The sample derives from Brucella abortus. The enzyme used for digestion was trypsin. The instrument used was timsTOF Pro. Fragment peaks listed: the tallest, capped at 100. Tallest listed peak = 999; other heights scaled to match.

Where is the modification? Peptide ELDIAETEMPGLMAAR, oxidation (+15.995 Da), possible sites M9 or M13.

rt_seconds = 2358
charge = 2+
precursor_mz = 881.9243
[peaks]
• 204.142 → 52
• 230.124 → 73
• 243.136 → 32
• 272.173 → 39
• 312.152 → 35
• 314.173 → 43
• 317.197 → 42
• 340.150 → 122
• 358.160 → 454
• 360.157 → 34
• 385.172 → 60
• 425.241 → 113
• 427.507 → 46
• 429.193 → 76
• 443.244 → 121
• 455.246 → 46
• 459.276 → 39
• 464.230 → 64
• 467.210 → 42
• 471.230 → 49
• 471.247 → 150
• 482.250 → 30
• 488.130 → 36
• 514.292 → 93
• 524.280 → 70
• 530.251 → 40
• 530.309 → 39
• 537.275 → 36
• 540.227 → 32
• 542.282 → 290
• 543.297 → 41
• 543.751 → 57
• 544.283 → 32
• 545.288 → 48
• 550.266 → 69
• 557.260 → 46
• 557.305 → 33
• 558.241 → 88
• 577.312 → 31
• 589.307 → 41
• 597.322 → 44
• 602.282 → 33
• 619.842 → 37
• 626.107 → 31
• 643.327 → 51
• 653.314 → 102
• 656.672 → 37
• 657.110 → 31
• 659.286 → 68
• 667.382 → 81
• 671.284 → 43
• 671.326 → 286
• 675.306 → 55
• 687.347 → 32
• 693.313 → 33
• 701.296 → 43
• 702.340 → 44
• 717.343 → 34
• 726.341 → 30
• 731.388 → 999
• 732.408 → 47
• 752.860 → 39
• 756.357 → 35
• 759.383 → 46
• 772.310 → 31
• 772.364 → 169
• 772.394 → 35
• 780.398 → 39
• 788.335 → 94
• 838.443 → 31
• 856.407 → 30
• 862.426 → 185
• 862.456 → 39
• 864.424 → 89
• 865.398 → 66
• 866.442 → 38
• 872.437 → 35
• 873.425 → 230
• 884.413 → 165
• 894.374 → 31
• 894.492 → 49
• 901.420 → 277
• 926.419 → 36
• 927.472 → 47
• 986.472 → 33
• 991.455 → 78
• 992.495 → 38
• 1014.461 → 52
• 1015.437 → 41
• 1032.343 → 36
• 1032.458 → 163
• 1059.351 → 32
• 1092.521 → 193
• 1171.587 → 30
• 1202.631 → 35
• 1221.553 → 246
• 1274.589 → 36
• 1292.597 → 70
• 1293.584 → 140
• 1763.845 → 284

Agreement with y4 at 464.230, y7 at 731.388 and b9 at 1032.458 is found for M13 but not for M9. The modification is assigned to M13: ELDIAETEMPGLM[Oxidation]AAR.

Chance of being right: 99%
Annotated peaks: 317.197 y3, 464.230 y4, 577.312 y5, 731.388 y7, 862.426 y8, 991.455 y9, 1092.521 y10, 1221.553 y11, 1292.597 y12, 243.136 b2, 358.160 b3, 471.247 b4, 542.282 b5, 671.326 b6, 772.364 b7, 901.420 b8, 1032.458 b9, 927.472 y9-CH4SO, 602.282 y11-H2O^2, 1274.589 y12-H2O, 340.150 b3-H2O, 524.280 b5-H2O, 653.314 b6-H2O, 1014.461 b9-H2O, 643.327 a6, 873.425 a8, 314.173 int(IAE)